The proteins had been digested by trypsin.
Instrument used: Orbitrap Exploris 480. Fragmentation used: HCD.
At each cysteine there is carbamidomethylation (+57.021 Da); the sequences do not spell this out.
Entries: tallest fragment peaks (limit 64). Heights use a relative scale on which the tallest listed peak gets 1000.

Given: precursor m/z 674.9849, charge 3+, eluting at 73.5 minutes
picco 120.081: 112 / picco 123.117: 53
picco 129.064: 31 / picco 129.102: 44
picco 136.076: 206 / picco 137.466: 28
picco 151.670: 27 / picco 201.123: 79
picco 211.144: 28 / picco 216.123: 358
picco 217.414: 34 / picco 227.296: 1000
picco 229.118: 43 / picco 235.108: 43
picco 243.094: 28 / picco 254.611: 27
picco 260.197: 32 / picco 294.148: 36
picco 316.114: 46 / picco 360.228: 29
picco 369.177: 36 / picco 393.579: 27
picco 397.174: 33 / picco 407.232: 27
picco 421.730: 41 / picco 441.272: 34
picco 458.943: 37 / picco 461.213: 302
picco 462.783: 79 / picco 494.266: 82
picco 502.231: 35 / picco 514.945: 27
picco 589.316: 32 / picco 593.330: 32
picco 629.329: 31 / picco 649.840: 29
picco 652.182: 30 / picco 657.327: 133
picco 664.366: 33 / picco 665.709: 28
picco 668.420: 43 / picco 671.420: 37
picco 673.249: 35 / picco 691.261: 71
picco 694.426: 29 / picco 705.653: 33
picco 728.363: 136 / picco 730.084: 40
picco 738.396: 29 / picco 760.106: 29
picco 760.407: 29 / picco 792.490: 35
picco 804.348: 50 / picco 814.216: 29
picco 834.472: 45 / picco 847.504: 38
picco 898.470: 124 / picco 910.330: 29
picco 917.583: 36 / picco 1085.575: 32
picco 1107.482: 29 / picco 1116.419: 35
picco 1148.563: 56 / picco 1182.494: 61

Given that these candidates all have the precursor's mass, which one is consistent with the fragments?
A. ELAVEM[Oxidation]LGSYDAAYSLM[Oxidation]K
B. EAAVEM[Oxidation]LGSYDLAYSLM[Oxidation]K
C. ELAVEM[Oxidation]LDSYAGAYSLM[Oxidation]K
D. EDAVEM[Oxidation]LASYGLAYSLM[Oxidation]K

Candidate D. Matched b and y ions per candidate: 5 for A, 6 for B, 5 for C and 11 for D.

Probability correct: 99%
Annotation: 294.148 y2, 407.232 y3, 494.266 y4, 657.327 y5, 728.363 y6, 898.470 y8, 1148.563 y10, 316.114 b3, 691.261 b6, 804.348 b7, 1182.494 b11, 129.102 y1-H2O, 593.330 y5-CH4SO, 664.366 y6-CH4SO, 834.472 y8-CH4SO, 397.174 b4-H2O, 673.249 b6-H2O, 136.076 immonium Y